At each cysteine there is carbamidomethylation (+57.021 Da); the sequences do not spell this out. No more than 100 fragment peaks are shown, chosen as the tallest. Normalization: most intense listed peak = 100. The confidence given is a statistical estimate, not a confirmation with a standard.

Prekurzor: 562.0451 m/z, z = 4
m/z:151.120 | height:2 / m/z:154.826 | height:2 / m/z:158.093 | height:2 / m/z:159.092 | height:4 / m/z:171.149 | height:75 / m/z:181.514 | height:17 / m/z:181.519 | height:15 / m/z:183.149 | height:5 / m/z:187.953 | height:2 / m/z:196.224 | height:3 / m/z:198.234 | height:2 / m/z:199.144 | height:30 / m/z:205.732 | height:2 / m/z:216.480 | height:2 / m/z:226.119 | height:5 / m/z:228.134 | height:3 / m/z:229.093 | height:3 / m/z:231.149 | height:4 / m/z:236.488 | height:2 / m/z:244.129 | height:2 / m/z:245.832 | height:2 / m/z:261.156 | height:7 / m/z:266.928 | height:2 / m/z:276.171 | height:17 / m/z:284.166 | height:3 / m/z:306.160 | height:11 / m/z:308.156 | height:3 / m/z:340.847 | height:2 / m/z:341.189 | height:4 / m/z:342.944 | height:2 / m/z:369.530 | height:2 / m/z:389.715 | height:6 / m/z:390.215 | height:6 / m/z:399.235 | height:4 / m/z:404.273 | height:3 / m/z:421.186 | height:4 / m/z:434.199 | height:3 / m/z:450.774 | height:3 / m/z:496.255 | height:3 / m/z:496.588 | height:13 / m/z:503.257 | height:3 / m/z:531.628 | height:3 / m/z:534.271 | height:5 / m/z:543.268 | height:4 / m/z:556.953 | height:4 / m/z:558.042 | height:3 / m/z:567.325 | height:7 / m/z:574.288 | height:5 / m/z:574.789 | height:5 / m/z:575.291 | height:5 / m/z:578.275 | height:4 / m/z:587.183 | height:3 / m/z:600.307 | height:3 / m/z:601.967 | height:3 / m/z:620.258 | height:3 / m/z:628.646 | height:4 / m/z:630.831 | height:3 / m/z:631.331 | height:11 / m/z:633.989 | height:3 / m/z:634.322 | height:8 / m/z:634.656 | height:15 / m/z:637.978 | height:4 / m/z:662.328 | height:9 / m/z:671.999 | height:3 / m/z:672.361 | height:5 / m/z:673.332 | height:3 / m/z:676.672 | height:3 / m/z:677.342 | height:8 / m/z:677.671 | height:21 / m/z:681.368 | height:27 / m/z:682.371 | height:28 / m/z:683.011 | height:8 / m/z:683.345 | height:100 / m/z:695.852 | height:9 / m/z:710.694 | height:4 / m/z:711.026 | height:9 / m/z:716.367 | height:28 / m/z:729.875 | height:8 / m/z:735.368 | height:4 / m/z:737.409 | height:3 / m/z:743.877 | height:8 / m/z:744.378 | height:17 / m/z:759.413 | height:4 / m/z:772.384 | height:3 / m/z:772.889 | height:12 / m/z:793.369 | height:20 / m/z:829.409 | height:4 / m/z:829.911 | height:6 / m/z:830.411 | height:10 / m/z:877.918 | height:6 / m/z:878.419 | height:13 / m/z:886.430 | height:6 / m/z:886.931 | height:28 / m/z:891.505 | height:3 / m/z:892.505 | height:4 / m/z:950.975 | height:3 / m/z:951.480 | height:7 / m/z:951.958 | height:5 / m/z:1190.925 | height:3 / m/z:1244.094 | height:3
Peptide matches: {"VVFKNNGPELNAIRDMWNK": "99%"}
Modified residues: none | Chemical formula: C100H157N29O28S | Precursor mass error: +1.8 ppm | Explained intensity: 25% | Bond coverage: 10 of 18 | From protein: Intraflagellar transport protein 172 (IFT172, Q5DM57) | Species: Chlamydomonas reinhardtii | Measured neutral mass: 2244.151 Da | Order not shown by the fragments: P8-E9, N11-D15, M16-W17, N18-K19
Fragment matches:
a2 171.15
b2 199.14
y14(2+) iso2 830.41
y12(2+) 743.88
y17(3+) 683.01
y2 261.16
y14(2+) iso1 829.91
int. FKN 390.22
y15-17(2+) 877.92
y15(2+) 886.43
y9(2+) iso2 575.29
y9(2+) iso1 574.79
y9(2+) 574.29
W immonium 159.09
b7 759.41
y4 578.28
y14(2+) 829.41
y12-17(2+) 735.37
y16(3+) 633.99
y13(2+) 772.38
y10(2+) 630.83
y12(3+) 496.26
y2-17 244.13

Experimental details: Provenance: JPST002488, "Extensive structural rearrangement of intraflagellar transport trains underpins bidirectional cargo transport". Taxon: Chlamydomonas reinhardtii. Conditions of this sample: strain: CC-4422 (dhc1b-3, mt+); genotype: dhc1b-3 temperature-sensitive dynein-2 heavy chain mutant; material: cilia; treatment: 34 °C for 10 hours, in situ DSSO cross-linking; medium: Tris-acetate-phosphate (TAP); extract: DSSO cross-linked peptides, size exclusion chromatography fraction; fraction: SEC C4. The protein sample was treated with trypsin for digestion. Spectrometer: Orbitrap Eclipse.